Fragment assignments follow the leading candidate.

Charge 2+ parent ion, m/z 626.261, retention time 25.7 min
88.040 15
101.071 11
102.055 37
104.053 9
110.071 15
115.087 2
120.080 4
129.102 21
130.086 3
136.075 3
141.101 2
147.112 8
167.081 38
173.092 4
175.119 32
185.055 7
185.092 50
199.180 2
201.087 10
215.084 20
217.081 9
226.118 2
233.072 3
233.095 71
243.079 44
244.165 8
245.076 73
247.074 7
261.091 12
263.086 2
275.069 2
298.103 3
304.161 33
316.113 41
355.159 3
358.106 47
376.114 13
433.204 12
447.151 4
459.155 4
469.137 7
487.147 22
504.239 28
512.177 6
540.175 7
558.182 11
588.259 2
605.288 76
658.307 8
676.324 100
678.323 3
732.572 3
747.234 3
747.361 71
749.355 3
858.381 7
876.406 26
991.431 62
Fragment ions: 175.12 (y1 +R) | 304.16 (y2 +E) | 433.20 (y3 +E) | 504.24 (y4 +A) | 605.29 (y5 +T) | 676.32 (y6 +A) | 747.36 (y7 +A) | 876.41 (y8 +E) | 991.43 (y9 +D) | 261.09 (b2 +EM) | 376.11 (b3 +D) | 588.26 (y5-NH3) | 243.08 (b2-H2O) | 358.11 (b3-H2O) | 487.15 (b4-H2O) | 558.18 (b5-H2O) | 102.06 (a1) | 233.10 (a2) | 173.09 (internal AT) | 201.09 (internal EA) | 217.08 (internal DE-CO) | 245.08 (internal DE) | 247.07 (internal MD) | 298.10 (internal DEA-H2O) | 316.11 (internal DEA) | 447.15 (internal MDEA) | 88.04 (D immonium) | 104.05 (M immonium)
Potential peptides:
* EMDEAATAEER | 99%
PTMs: none; Formula: C48H78N14O23S; Monoisotopic mass: 1250.5085 Da; Intensity explained: 77%; Taxon: Homo sapiens

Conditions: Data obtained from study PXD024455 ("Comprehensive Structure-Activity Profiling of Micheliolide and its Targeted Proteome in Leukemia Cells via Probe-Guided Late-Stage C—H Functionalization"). Sample source (organism): Homo sapiens. The sample: strain: M9-ENL1; material: cell lysate; extract: neutravidin pull-down with biotinylated micheliolide probe. The proteins were cleaved with trypsin. Instrument = Q Exactive Plus; fragmentation = HCD.